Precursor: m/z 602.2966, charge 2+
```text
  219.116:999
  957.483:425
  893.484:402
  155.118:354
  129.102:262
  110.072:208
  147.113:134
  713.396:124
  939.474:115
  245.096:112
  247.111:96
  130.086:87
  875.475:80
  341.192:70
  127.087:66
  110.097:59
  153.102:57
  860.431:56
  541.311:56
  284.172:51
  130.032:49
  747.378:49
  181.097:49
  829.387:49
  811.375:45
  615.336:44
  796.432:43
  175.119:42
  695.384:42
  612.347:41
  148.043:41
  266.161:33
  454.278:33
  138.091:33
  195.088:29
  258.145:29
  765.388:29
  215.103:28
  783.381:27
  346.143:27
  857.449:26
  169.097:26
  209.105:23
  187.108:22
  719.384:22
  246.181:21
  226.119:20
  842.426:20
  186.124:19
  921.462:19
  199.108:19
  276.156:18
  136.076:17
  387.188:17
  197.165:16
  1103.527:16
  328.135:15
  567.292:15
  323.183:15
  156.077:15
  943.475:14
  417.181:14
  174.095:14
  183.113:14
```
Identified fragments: 147.113 y1 +K | 284.172 y2 +H | 341.192 y3 +G | 454.278 y4 +L | 541.311 y5 +S | 612.347 y6 +A | 713.396 y7 +T | 860.431 y8 +M[Oxidation] | 957.483 y9 +P | 247.111 b2 +M[Oxidation]V | 129.102 y1-H2O | 130.086 y1-NH3 | 266.161 y2-H2O | 323.183 y3-H2O | 695.384 y7-H2O | 796.432 y8-CH4SO | 842.426 y8-H2O | 893.484 y9-CH4SO | 939.474 y9-H2O | 183.113 b2-CH4SO | 219.116 a2 | 195.088 GH internal | 245.096 PM[Oxidation] internal | 258.145 SLG internal | 328.135 PM[Oxidation]T-H2O internal | 346.143 PM[Oxidation]T internal | 417.181 PM[Oxidation]TA internal | 110.072 H immonium
Sequence: M[Oxidation]VPM[Oxidation]TASLGHK
Posterior probability: 0.99
Mods: oxidation on M1 and oxidation on M4
Monoisotopic mass: 1202.5788 Da
Precursor mass error: -0.1 ppm
Matched intensity: 71%
Protein match: Aldo-keto reductase family 1 member B1-like isoform X1 (LOC118278850, A0A9R0DHP9)
Residues: 336-346
Organism: Spodoptera frugiperda
Neutral mass: 1202.579 Da

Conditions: The study covers Spodoptera frugiperda and Trichoplusia ni. Sample conditions: strain: Sf21; material: cells; extract: tryptic peptides, high pH reversed-phase prefractionated; method: MaxQuant Andromeda peak list, HCD FTMS. The proteins were cleaved with trypsin. The peak lists were processed by MaxQuant, which moves fragments of known charge to their 1+ m/z.